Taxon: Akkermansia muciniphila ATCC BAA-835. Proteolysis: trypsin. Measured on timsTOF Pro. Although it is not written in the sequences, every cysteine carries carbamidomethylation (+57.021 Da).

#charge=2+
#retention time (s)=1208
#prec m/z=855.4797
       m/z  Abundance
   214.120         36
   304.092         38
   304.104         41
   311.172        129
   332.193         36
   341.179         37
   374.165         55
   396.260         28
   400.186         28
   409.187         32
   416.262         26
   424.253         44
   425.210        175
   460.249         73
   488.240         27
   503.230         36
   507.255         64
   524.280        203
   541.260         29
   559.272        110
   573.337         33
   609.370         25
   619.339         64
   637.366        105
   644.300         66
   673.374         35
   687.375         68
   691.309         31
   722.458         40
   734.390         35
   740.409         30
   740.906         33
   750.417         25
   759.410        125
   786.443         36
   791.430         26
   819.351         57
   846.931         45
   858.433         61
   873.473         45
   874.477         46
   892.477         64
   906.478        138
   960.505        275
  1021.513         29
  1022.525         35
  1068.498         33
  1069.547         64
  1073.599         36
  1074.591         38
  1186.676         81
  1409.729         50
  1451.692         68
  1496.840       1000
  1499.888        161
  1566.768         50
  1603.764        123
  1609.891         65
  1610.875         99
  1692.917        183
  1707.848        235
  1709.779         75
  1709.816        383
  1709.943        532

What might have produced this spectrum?
  VNPNVLLSSVNLQNAK [0.99]

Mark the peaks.
- b2, 214.120
- b3, 311.172
- y3, 332.193
- internal-PNVL, 424.253
- b4, 425.210
- y4, 460.249
- b5-NH3, 507.255
- b5, 524.280
- y5, 573.337
- a6, 609.370
- b6, 637.366
- y6, 687.375
- y14-NH3++, 740.409
- y14-NH3++ 13C, 740.906
- y7, 786.443
- y8, 873.473
- y8 13C, 874.477
- y9, 960.505
- y10, 1073.599
- y11, 1186.676
- y14, 1496.840
- y15, 1610.875
- prec, 1709.943

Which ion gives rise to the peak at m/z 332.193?
The m/z 332.193 peak is y3, meaning the last 3 residues (NAK), charge 1+.

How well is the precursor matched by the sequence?
With a calculated m/z of 855.4809, the error comes to -1.4 ppm.